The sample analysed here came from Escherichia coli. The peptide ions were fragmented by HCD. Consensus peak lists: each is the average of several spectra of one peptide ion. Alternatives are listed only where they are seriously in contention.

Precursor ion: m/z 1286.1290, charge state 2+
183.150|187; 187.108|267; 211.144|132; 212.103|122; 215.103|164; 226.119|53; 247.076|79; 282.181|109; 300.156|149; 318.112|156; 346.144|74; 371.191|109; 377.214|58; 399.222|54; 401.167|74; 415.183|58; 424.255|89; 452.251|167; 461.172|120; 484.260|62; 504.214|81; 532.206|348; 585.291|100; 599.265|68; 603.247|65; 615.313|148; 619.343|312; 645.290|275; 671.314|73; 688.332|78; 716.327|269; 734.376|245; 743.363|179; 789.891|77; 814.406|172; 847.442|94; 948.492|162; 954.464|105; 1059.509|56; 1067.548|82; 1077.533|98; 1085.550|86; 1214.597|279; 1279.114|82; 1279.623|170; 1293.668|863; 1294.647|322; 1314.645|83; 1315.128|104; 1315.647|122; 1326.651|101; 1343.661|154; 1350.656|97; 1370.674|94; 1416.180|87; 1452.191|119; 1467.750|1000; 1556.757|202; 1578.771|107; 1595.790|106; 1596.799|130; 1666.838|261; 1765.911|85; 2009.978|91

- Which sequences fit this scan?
  AGFACLNEVAQPGVHETLDELTTR
Conf.: 99%

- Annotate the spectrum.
  377.214 -> y3; 619.343 -> y5; 734.376 -> y6; 847.442 -> y7; 948.492 -> y8; 1077.533 -> y9; 1214.597 -> y10; 1370.674 -> y12; 1467.750 -> y13; 1595.790 -> y14; 1666.838 -> y15; 1765.911 -> y16; 1059.509 -> y9-H2O; 1578.771 -> y14-NH3; 789.891 -> y14-NH3(2+); 300.156 -> int. EVA; 1596.799 -> y14 13C

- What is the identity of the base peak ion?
  The ion y13 accounts for m/z 1467.750: the last 13 residues (PGVHETLDELTTR), charge 1+.

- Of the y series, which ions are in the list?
  y3, y5, y6, y7, y8, y9, y10, y12, y13, y14, y15 and y16.